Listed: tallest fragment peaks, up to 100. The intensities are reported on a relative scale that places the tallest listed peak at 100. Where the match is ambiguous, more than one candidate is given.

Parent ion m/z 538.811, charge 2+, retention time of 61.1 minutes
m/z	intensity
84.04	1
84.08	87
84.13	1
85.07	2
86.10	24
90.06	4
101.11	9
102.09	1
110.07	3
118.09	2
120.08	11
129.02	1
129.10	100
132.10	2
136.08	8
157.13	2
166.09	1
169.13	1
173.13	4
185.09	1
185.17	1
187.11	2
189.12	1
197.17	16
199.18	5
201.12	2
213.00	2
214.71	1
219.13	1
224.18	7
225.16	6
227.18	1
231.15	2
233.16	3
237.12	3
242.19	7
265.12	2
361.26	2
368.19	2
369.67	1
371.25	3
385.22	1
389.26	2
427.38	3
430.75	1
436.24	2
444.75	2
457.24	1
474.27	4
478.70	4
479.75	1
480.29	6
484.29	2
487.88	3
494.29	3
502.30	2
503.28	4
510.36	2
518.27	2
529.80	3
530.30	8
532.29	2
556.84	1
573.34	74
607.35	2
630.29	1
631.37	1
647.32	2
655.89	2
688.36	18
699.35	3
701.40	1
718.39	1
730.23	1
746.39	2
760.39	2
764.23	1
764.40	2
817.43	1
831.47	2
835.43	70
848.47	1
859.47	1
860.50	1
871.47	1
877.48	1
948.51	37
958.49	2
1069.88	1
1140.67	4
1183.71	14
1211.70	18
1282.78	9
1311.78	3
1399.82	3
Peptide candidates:
1) KLFDVREVA, almost certain, 99%
Elemental formula: C49H81N13O14
Theoretical neutral mass: 1075.6026 Da
Share of listed intensity explained: 58%
Bonds covered: 7 of 8
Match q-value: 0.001
From protein: Dedicator of cytokinesis protein 4 (DOCK4, Q8N1I0)
Observed mass: 1075.607 Da
Order not shown by the fragments: R6-E7
Peak annotations: 84.08 imm(K-NH3), 86.10 imm(L/I), 90.06 y1, 101.11 a1, 120.08 imm(F), 189.12 y2, 224.18 b2-H2O, 225.16 b2-NH3, 242.19 b2, 361.26 a3, 371.25 b3-H2O, 385.22 VRE internal, 389.26 b3, 436.24 b7-NH3^2+, 444.75 b7^2+, 457.24 y4-NH3, 474.27 y4, 484.29 VREV internal, 494.29 b8^2+, 518.27 FDVR internal, 529.80 prec-H2O^2+, 530.30 prec-NH3^2+, 573.34 y5, 688.36 y6, 817.43 y7-H2O, 835.43 y7, 871.47 b7-NH3, 948.51 y8

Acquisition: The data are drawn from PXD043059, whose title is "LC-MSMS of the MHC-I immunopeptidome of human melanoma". Species of origin: Homo sapiens. Recorded for this sample: extract: MHC class I immunoprecipitated peptides. Enzyme field: none; sample not digested. Instrument: orbitrap.